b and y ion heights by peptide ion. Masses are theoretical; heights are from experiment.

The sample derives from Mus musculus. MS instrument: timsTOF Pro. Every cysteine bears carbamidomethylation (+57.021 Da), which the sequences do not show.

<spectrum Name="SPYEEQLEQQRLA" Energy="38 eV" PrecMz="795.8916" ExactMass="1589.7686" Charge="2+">
<mass>348.155 477.198 487.299 606.241 615.357 734.299 744.400 857.484 976.426 985.543</mass>
<intensity>725 380 663 513 521 362 787 999 88 336</intensity>
<ann>"b3" "b4" "y4" "b5" "y5" "b6" "y6" "y7" "b8" "y8"</ann>
</spectrum>

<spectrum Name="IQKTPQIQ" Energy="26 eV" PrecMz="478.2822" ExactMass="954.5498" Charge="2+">
<mass>471.293 485.272 568.345 586.320 696.404 714.414 809.488 842.473</mass>
<intensity>91 619 446 999 644 809 272 165</intensity>
<ann>"b4" "y4" "b5" "y5" "b6" "y6" "b7" "y7"</ann>
</spectrum>

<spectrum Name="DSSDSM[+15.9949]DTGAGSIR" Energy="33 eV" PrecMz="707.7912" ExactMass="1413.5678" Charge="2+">
<mass>375.235 405.125 432.257 492.157 503.294 560.315 661.363 776.390 855.267 923.425 1010.457</mass>
<intensity>971 833 652 888 458 721 736 916 278 402 999</intensity>
<ann>"y3" "b4" "y4" "b5" "y5" "y6" "y7" "y8" "b8" "y9" "y10"</ann>
</spectrum>

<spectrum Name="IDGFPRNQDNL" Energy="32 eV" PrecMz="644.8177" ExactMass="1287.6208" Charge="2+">
<mass>433.208 489.230 603.273 759.374 800.405 856.427 928.464 1003.496 1043.490 1060.517</mass>
<intensity>270 173 416 402 347 999 69 222 423 326</intensity>
<ann>"b4" "y4" "y5" "y6" "b7" "y7" "b8" "y8" "b9" "y9"</ann>
</spectrum>

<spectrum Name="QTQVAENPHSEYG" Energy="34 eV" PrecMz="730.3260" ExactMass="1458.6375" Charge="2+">
<mass>358.172 457.241 592.236 689.289 771.363 803.332 932.374 1003.412 1092.507 1102.480</mass>
<intensity>785 178 963 945 518 999 571 749 214 874</intensity>
<ann>"b3" "b4" "y5" "y6" "b7" "y7" "y8" "y9" "b10" "y10"</ann>
</spectrum>

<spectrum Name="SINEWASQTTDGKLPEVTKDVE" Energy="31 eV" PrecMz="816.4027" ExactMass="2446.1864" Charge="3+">
<mass>444.209 458.735 630.288 701.325 715.872 766.373 766.396 819.409 830.425 909.460 916.462 928.955 1002.500</mass>
<intensity>669 440 440 275 532 614 578 302 202 999 586 312 82</intensity>
<ann>"b4" "y8++" "b5" "b6" "y13++" "b14++" "y14++" "y7" "y15++" "y17++" "y8" "b17++" "y18++"</ann>
</spectrum>

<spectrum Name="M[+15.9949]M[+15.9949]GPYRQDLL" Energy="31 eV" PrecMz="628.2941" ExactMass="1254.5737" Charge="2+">
<mass>295.078 352.100 360.213 488.271 612.216 644.373 768.317 807.436 896.375 904.489 961.510 1011.402</mass>
<intensity>833 256 948 359 833 384 858 538 999 819 833 333</intensity>
<ann>"b2" "b3" "y3" "y4" "b5" "y5" "b6" "y6" "b7" "y7" "y8" "b8"</ann>
</spectrum>

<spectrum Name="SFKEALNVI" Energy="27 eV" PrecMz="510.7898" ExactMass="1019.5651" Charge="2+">
<mass>363.203 492.245 563.282 676.366 786.472 790.409 889.478 933.540</mass>
<intensity>99 288 129 716 229 999 457 239</intensity>
<ann>"b3" "b4" "b5" "b6" "y7" "b7" "b8" "y8"</ann>
</spectrum>